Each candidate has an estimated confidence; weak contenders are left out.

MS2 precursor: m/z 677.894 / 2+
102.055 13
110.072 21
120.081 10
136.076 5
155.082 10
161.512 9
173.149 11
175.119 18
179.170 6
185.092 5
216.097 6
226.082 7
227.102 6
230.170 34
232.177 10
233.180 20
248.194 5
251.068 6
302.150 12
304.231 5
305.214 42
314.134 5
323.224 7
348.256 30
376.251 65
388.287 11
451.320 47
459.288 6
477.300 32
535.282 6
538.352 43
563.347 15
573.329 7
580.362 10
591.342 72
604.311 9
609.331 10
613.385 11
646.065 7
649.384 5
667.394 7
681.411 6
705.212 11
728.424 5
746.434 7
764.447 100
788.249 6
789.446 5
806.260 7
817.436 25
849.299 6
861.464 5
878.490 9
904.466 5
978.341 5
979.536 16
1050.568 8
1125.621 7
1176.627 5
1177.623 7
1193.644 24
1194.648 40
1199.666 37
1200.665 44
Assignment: (tmtpro)-ATNPESK(tmtpro)
P(correct): 0.99
Formula: C46[13C]14H101N11[15N]4O19
Theoretical neutral mass: 1353.7749 Da
Bond coverage: 6 of 6
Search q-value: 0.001
Neutral mass: 1353.773 Da
Stretches of unproven order: none
Labelled peaks:
ion	m/z
y1+	451.320
y2+	538.352
y3+	667.394
y4+	764.447
y5+	878.490
y6+	979.536
b1+	376.251
b2+	477.300
b3+	591.342
b5+	817.436
b6+	904.466
y3-H2O+	649.384
y4-H2O+	746.434
y5-NH3+	861.464
b2-H2O+	459.288
b3-H2O+	573.329
a1+	348.256
a3+	563.347
a5+	789.446
internal TN	216.097
internal PE	227.102
internal PES	314.134
imm(E)	102.055
intact tag	305.214

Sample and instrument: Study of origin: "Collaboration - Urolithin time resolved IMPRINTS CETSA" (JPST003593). The origin of the sample is Homo sapiens. HEK293 cells treated, heat-challenged (IMPRINTS-CETSA), soluble proteins digested, TMT16-labelled, pooled and fractionated offline; fractions analysed by LC-MS/MS on a Q Exactive. Recorded for this sample: strain: HEK293; material: cells; fraction: 8. The protease here was trypsin. Instrument: Q Exactive (fragmentation by HCD).